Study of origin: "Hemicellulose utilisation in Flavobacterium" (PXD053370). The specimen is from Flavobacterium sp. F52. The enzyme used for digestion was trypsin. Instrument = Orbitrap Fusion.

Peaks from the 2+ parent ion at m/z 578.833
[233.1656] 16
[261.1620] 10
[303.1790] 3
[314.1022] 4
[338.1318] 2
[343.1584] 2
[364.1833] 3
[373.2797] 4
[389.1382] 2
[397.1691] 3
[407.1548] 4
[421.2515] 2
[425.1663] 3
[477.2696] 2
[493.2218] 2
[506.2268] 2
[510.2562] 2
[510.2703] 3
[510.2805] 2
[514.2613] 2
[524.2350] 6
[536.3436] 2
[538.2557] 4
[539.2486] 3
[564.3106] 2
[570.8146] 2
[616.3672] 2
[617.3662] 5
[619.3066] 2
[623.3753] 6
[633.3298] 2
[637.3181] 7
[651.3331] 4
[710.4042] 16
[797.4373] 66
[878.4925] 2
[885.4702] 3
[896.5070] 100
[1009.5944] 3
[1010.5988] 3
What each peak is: 373.2797 -> y3 +LLK | 536.3436 -> y4 +Y | 623.3753 -> y5 +S | 710.4042 -> y6 +S | 797.4373 -> y7 +S | 896.5070 -> y8 +V | 1009.5944 -> y9 +I | 261.1620 -> b2 +FI | 878.4925 -> y8-H2O | 233.1656 -> a2 | 338.1318 -> internal SSY | 364.1833 -> internal SYL | 425.1663 -> internal SSSY | 477.2696 -> internal SYLL
Ranking: {"FIVSSSYLLK": "99%"}
Modified residues: none; Elemental formula: C56H89N11O15; Intensity explained: 75%; Bonds covered: 7 of 9; From protein: Beta sliding clamp (dnaN, A0A1G5IXQ5); Location: 3-12